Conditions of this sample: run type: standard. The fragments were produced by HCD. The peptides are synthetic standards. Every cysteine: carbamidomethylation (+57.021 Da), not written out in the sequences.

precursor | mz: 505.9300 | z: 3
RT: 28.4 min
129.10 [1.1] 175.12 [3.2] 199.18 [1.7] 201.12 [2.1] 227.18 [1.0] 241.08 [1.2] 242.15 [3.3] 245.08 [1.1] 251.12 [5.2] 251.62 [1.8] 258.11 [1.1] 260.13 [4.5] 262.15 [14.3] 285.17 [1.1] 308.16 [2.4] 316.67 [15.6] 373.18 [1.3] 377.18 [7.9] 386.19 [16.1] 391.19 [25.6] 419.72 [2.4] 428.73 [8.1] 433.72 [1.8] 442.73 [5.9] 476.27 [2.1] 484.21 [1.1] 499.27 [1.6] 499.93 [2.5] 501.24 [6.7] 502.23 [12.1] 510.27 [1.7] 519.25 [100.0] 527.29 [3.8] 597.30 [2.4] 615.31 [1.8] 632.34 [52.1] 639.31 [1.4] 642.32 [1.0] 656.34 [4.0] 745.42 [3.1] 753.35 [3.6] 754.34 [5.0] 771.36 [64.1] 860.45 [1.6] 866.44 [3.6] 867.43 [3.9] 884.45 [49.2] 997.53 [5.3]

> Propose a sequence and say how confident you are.
1) QRLEEDIIQESR 99%

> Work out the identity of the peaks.
y1 at 175.12, int(II-CO) at 199.18, int(II) at 227.18, int(IQ) at 242.15, int(ED) at 245.08, y4-H2O++ at 251.12, y4-NH3++ at 251.62, int(QE) at 258.11, y4++ at 260.13, y2 at 262.15, b2 at 285.17, y5-NH3++ at 308.16, y5++ at 316.67, y3-H2O at 373.18, b6-H2O++ at 377.18, b6++ at 386.19, y3 at 391.19, b7-H2O++ at 433.72, b7++ at 442.73, b8++ at 499.27, precursor-H2O+++ at 499.93, y4-H2O at 501.24, y4-NH3 at 502.23, b4-NH3 at 510.27, y4 at 519.25, b4 at 527.29, y5-NH3 at 615.31, y5 at 632.34, b5-NH3 at 639.31, b5 at 656.34, y6 at 745.42, b6-H2O at 753.35, b6-NH3 at 754.34, b6 at 771.36, y7 at 860.45, b7-H2O at 866.44, b7-NH3 at 867.43, b7 at 884.45, b8 at 997.53